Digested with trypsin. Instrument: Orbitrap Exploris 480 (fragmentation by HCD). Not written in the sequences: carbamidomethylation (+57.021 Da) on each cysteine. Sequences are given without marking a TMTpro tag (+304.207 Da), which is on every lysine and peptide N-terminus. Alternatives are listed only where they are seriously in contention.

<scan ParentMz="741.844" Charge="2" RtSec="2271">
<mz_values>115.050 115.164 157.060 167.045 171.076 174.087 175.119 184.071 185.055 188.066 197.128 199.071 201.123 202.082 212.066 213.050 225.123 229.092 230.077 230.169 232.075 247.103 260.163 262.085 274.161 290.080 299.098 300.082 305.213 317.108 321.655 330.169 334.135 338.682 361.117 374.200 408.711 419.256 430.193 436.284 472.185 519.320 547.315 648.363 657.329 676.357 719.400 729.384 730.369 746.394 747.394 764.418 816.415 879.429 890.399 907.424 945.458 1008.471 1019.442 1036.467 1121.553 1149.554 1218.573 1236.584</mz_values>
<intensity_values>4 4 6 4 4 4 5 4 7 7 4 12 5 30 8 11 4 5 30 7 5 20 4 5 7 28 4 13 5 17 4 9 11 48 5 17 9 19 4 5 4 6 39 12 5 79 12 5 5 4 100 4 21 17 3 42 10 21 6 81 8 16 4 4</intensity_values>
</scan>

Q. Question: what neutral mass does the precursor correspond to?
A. 1481.673 Da [(m/z − 1.00728) × 2].

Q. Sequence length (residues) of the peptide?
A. It has 10 residues.

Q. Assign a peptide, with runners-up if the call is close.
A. NQEACELSNN
Conf.: almost certain
Lower-ranked matches: none

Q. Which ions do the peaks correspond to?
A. {"y2": 247.103, "y3": 334.135, "b1": 419.256, "b2": 547.315, "b3": 676.357, "b4": 747.394, "b5": 907.424, "b6": 1036.467, "b7": 1149.554, "b8": 1236.584, "y1-H2O": 115.050, "y2-H2O": 229.092, "y2-NH3": 230.077, "y3-NH3": 317.108, "y4-NH3": 430.193, "b4-H2O": 729.384, "b4-NH3": 730.369, "b5-NH3": 890.399, "b6-NH3": 1019.442, "b8-H2O": 1218.573, "a2": 519.320, "a3": 648.363, "a4": 719.400, "a5": 879.429, "a6": 1008.471, "a7": 1121.553, "int SN-CO": 174.087, "int SN-H2O": 184.071, "int LS": 201.123, "int SN": 202.082, "int AC": 232.075, "int CE-CO": 262.085, "int CE": 290.080, "int EAC": 361.117, "whole tag": 305.213}

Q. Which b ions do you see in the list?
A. b1, b2, b3, b4, b5, b6, b7 and b8.

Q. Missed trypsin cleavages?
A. The peptide contains none.

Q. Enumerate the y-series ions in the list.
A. y2 and y3.

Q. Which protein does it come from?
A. Apolipoprotein M (APOM, O95445), residues 179 to 188.